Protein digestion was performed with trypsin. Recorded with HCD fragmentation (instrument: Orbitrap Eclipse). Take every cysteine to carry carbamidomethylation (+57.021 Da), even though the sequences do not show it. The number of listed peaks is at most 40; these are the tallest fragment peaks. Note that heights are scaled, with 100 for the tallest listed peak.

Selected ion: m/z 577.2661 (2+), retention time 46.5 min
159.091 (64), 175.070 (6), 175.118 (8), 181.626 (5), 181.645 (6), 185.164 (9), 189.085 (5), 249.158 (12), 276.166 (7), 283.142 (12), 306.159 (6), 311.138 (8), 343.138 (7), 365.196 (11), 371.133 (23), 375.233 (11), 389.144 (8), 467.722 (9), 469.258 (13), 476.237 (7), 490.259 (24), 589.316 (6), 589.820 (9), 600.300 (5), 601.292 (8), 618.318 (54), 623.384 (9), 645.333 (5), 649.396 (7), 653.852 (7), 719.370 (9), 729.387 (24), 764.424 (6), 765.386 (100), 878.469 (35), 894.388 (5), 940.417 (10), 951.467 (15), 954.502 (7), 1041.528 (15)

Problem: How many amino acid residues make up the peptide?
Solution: 9 residues in total.

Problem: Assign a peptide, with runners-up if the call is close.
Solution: DSWFQDVTR 0.99

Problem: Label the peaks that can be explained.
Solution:
ion	m/z
y1	175.118
y2	276.166
y3	375.233
y4	490.259
y5	618.318
y6	765.386
y7	951.467
y7(2+)	476.237
b3	389.144
y5-NH3	601.292
y7-NH3(2+)	467.722
b3-H2O	371.133
a2	175.070
immonium W	159.091

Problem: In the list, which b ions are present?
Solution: b3.

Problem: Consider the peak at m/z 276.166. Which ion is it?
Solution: m/z 276.166 represents y2, namely the last 2 residues (TR), charge 1+.